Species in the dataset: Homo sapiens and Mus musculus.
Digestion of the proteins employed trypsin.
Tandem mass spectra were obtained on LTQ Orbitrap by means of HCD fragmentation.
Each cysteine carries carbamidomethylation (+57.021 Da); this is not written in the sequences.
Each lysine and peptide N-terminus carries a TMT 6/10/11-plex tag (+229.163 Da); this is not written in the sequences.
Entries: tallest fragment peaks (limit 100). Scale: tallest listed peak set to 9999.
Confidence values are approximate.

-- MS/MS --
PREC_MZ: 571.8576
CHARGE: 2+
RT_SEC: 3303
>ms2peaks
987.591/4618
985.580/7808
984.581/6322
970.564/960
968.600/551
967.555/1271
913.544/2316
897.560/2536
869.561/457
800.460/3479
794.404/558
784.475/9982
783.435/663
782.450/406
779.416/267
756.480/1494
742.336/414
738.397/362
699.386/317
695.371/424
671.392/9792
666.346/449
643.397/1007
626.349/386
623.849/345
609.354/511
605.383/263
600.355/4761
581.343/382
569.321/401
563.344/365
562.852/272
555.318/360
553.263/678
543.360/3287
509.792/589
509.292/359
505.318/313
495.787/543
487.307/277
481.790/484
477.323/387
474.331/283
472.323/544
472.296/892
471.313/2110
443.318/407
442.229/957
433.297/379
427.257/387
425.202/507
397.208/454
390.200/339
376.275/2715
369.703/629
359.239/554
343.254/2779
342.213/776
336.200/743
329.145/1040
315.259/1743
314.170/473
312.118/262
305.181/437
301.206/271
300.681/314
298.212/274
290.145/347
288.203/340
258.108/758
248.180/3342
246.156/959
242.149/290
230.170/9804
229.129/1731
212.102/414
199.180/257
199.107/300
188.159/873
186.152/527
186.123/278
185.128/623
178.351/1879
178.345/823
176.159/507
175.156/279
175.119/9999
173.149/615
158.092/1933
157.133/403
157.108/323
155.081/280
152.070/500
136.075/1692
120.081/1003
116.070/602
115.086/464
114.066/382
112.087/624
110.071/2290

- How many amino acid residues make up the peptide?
  Residues: 8.

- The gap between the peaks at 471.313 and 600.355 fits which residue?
  The distance between the peaks is 129.042, which fits the residue mass of glutamate (E), 129.043.

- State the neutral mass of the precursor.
  That works out to 1141.701 Da: (m/z − 1.00728) × 2.

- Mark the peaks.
  y1+ +R at 175.119, y2+ +A at 246.156, y3+ +I at 359.239, y4+ +L at 472.323, y5+ +A at 543.360, y7+ +QE at 800.460, b1+ +L at 343.254, b2+ +Q at 471.313, b3+ +E at 600.355, b4+ +A at 671.392, b5+ +L at 784.475, b6+ +I at 897.560, b7+ +A at 968.600, y1-H2O+ at 157.108, y1-NH3+ at 158.092, y2-NH3+ at 229.129, y3-NH3+ at 342.213, y7-H2O+ at 782.450, y7-NH3+ at 783.435, a1+ at 315.259, a2+ at 443.318, a4+ at 643.397, a5+ at 756.480, a6+ at 869.561, parent-H2O++ at 562.852, parent-NH3++ at 563.344, internal AL-CO at 157.133, internal AL at 185.128, internal QE at 258.108, internal ALI at 298.212, internal EAL at 314.170, internal QEA at 329.145, internal EALI at 427.257, internal QEAL at 442.229, imm. R-NH3 at 112.087, tag ion at 230.170

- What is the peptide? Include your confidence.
  LQEALIAR
ID confidence: near certain, 99%
Runners-up: n/a